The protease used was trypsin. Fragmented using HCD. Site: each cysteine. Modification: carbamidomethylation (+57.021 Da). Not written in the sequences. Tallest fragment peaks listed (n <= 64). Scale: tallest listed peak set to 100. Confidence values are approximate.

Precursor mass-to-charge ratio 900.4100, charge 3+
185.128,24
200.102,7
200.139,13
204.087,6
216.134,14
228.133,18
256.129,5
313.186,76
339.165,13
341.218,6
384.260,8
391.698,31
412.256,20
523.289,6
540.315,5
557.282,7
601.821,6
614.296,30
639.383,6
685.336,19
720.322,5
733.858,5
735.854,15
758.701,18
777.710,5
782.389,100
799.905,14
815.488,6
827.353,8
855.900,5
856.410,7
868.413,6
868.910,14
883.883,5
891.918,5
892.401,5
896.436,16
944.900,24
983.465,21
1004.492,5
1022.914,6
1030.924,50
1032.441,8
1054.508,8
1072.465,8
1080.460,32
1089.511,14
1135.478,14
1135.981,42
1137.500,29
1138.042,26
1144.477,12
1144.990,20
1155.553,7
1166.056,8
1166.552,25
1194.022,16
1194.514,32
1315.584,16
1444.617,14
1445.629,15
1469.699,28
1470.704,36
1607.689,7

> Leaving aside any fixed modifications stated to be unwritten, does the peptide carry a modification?
Negative.

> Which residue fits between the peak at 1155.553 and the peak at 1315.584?
The gap equals 160.031 and corresponds to cysteine (C) with carbamidomethylation, which has a residue mass of 160.031.

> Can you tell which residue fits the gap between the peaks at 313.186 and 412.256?
The two peaks differ by 99.070; this matches valine (V), residue mass 99.068.

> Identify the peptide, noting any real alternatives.
  LAQVQVGDSGHYECTASNPAGSASHR (firm)

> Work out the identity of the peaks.
b2 185.13
internal AQ 200.10
internal QV-CO 200.14
internal QV 228.13
b3 313.19
a4 384.26
y8^2 391.70
b4 412.26
b5-NH3 523.29
b5 540.32
y5 557.28
y6 614.30
b6 639.38
y7 685.34
y8 782.39
y9 896.44
y18^2 944.90
y10 983.47
y20^2 1030.92
y11 1054.51
y21^2 1080.46
y22-H2O^2 1135.48
y22-NH3^2 1135.98
y22^2 1144.48
y12 1155.55
y23^2 1194.02
b24^2 1194.51
y13 1315.58
y14 1444.62
y14 iso1 1445.63
y15 1607.69